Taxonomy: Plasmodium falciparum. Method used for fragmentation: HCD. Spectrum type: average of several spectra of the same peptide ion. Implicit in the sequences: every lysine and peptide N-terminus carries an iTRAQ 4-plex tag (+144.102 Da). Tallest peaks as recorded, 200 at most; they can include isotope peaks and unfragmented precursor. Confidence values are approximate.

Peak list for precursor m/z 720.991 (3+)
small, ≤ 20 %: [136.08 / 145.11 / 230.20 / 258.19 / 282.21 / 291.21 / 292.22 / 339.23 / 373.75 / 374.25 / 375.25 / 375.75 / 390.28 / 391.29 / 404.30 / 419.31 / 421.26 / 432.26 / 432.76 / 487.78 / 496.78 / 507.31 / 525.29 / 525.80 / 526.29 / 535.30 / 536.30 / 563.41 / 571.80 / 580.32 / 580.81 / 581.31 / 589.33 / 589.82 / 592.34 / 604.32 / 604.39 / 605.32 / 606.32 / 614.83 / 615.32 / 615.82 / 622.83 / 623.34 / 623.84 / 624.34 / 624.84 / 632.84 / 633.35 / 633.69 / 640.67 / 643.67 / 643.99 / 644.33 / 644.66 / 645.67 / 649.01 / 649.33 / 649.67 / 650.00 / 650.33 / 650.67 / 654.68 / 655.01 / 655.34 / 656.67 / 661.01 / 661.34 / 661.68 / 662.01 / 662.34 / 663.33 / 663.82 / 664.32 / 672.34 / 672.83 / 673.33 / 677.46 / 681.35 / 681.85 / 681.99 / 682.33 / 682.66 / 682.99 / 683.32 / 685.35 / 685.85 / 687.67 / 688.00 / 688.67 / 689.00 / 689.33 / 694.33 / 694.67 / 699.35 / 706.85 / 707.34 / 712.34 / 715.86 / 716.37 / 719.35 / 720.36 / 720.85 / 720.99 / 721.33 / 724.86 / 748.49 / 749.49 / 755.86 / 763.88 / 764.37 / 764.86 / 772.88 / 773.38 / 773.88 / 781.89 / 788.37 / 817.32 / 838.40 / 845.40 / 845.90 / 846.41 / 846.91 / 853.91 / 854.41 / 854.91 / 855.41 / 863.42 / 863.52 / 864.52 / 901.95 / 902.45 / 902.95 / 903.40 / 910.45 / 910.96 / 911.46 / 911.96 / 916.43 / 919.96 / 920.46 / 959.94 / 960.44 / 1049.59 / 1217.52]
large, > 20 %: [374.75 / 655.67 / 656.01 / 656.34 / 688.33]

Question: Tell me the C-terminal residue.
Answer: Lysine, i.e. K.

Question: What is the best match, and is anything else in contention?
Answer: LYNS[Phospho]DS[Phospho]QGEDANKK (confidence 99%)

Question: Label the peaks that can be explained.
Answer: 291.21 (y1); 563.41 (y2); 282.21 (y2²⁺); 677.46 (y3); 339.23 (y3²⁺); 748.49 (y4); 374.75 (y4²⁺); 863.52 (y5); 432.26 (y5²⁺); 496.78 (y6²⁺); 1049.59 (y7); 525.29 (y7²⁺); 589.33 (y8²⁺); 258.19 (b1); 421.26 (b2); 535.30 (b3); 817.32 (b5); 487.78 (y6-H2O²⁺); 580.32 (y8-H2O²⁺); 580.81 (y8-NH3²⁺); 623.84 (y9-H3PO4²⁺); 663.82 (y9-H2O²⁺); 681.35 (y10-H3PO4²⁺); 903.40 (y13-H3PO4²⁺); 604.32 (b4-H3PO4); 719.35 (b5-H3PO4); 230.20 (a1); 507.31 (a3); 688.33 (precursor-H3PO4³⁺); 720.99 (precursor³⁺); 136.08 (Imm-Y); 145.11 (intact tag); 292.22 (y1 iso1); 375.25 (y4²⁺ iso1); 375.75 (y4²⁺ iso2); 432.76 (y5²⁺ iso1); 525.80 (y7²⁺ iso1); 526.29 (y7²⁺ iso2); 536.30 (b3 iso1); 581.31 (y8-NH3²⁺ iso1); 589.82 (y8²⁺ iso1); 605.32 (b4-H3PO4 iso1); 624.34 (y9-H3PO4²⁺ iso1); 624.84 (y9-H3PO4²⁺ iso2); 664.32 (y9-H2O²⁺ iso1); 681.85 (y10-H3PO4²⁺ iso1); 688.67 (precursor-H3PO4³⁺ iso1); 689.00 (precursor-H3PO4³⁺ iso2); 689.33 (precursor-H3PO4³⁺ iso3); 720.36 (b5-H3PO4 iso1); 721.33 (precursor³⁺ iso1); 749.49 (y4 iso1); 864.52 (y5 iso1)

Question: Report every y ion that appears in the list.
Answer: y1, y2, y3, y4, y5, y6, y7 and y8.

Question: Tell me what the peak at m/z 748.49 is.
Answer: Ion y4 is the peak at m/z 748.49: the last 4 residues (ANKK), charge 1+.

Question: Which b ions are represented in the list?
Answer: b1, b2, b3 and b5.